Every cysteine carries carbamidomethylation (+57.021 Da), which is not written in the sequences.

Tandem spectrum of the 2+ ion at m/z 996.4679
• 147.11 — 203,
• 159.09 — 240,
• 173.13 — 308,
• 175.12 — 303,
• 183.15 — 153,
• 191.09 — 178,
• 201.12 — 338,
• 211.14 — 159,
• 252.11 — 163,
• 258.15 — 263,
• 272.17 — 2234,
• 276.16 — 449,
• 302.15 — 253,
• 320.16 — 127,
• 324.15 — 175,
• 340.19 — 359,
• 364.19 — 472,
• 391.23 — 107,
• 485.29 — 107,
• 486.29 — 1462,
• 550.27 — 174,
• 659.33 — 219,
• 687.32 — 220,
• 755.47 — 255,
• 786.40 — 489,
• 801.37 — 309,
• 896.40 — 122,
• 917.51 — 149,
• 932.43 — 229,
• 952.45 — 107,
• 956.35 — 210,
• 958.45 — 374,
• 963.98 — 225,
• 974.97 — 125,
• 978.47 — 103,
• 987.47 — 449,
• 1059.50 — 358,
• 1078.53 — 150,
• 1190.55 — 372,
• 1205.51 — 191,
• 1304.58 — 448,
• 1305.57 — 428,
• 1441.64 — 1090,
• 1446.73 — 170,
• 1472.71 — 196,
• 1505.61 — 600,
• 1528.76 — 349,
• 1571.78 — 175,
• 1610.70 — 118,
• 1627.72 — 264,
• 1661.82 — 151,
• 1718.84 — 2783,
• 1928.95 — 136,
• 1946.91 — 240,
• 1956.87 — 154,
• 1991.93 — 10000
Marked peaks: y1+ = 175.12; y2+ = 272.17; y4+ = 485.29; prec-H2O++ = 987.47; y14+ = 1661.82; y15+ = 1718.84; prec+ = 1991.93
Ranking:
#1 TGDGPSYEELVETEGRPR (0.90)
PTMs: none
Molecular formula: C83H130N24O33
Calculated monoisotopic mass: 1990.9232 Da
Bonds covered: 5 of 17
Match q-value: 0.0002
Residues the ladder does not order: T1-D3, P5-E14, G15-R16

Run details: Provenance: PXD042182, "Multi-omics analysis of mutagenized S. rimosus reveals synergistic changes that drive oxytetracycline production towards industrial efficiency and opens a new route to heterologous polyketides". The material is from Streptomyces rimosus subsp. rimosus. Proteolytic enzyme: trypsin. Which instrument? Q Exactive HF. The peak lists were processed by MaxQuant, which moves fragments of known charge to their 1+ m/z.